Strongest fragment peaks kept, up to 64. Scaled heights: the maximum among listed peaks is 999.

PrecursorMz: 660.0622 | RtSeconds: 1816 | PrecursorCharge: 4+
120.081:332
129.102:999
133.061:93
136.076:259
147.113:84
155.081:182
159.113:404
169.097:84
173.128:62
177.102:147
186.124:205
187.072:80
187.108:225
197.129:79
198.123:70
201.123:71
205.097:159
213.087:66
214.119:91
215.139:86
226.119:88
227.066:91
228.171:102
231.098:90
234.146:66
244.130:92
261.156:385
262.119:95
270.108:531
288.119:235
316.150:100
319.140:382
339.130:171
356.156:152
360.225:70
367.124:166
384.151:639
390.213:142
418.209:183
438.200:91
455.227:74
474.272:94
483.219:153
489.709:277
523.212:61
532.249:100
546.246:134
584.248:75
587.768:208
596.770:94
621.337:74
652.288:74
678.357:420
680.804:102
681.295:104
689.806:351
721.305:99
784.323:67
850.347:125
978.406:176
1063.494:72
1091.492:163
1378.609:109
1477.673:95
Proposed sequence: SVEMHHEQLTEGVPGDNVGFNVKN
Confidence: 0.99
Could also be: none in contention
PTMs: none; Formula: C112H173N33O39S; Monoisotopic mass: 2636.2289 Da; Error: -3.5 ppm; Matched intensity: 74%; Bonds covered: 16 of 23; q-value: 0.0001; Precursor neutral mass: 2636.220 Da; Termini: one end was not made by the enzyme
Annotation: {"120.081": "Imm-F", "133.061": "y1", "155.081": "internal-PG", "159.113": "a2", "169.097": "b2-H2O", "177.102": "internal-GF-CO", "186.124": "internal-NV-CO", "187.072": "internal-EG", "187.108": "b2", "197.129": "internal-VP", "205.097": "internal-GF", "213.087": "internal-TE-H2O", "214.119": "internal-NV", "215.139": "internal-LT", "228.171": "internal-VK", "231.098": "internal-TE", "244.130": "y2-NH3", "261.156": "y2", "262.119": "internal-FN", "270.108": "internal-PGD", "288.119": "internal-TEG", "316.150": "b3", "319.140": "internal-GFN", "360.225": "y3", "384.151": "internal-PGDN", "418.209": "internal-NVGF", "474.272": "y4", "483.219": "internal-PGDNV", "489.709": "b8 2+", "546.246": "b9 2+", "584.248": "b5", "587.768": "b10-H2O 2+", "596.770": "b10 2+", "621.337": "y5", "652.288": "b11-H2O 2+", "678.357": "y6", "680.804": "b12-H2O 2+", "681.295": "b12-NH3 2+", "689.806": "b12 2+", "721.305": "b6", "850.347": "b7", "978.406": "b8", "1063.494": "a9", "1091.492": "b9", "1378.609": "b12", "1477.673": "b13"}

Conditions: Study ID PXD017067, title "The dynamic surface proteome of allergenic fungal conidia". Sample conditions: organism: Alternaria alternata; material: resting conidia. Digestion was done with trypsin. MS/MS acquired on Q Exactive.